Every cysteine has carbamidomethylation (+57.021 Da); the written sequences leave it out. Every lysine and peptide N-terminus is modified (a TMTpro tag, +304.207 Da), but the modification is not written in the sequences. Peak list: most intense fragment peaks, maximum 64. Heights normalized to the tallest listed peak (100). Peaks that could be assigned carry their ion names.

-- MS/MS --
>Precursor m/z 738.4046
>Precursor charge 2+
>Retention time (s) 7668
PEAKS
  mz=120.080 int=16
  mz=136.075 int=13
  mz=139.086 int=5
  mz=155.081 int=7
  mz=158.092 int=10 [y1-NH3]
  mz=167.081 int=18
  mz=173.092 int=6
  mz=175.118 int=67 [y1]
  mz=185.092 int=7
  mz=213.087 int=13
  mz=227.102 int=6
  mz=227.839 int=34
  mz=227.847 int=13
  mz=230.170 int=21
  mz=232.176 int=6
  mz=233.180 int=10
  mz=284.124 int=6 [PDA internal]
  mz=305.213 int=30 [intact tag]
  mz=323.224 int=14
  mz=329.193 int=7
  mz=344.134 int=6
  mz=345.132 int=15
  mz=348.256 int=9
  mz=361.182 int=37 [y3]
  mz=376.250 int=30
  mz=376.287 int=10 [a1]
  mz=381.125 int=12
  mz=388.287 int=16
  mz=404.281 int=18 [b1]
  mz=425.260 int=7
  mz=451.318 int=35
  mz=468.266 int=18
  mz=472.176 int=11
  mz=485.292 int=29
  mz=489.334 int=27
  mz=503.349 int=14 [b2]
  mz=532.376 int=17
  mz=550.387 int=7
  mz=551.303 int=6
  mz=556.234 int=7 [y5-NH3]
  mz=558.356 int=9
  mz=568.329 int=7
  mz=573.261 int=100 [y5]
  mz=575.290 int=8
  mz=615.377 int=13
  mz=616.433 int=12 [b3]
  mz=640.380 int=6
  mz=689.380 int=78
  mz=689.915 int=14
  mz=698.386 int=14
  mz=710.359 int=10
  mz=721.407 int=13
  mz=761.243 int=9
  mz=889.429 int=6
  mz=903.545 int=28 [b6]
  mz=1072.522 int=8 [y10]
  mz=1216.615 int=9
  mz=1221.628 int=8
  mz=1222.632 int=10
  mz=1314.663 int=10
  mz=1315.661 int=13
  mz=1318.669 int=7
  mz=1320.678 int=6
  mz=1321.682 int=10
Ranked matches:
#1 VVLATDPDADR, confident, 99%
Modifications: only the fixed ones; Mass error: -0.4 ppm; Intensity explained: 33%; Bonds covered: 6 of 10; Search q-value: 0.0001; Observed mass: 1474.795 Da; Order taken from the database: A4-D6, P7-D8, A9-D10

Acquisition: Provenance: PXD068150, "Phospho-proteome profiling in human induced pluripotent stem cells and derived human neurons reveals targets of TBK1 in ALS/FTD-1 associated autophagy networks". Sampled organism(s): Homo sapiens. Sample conditions: method: TMTpro 18-plex, Orbitrap HCD MS2. Protease used: trypsin. Ion dissociation was performed by HCD.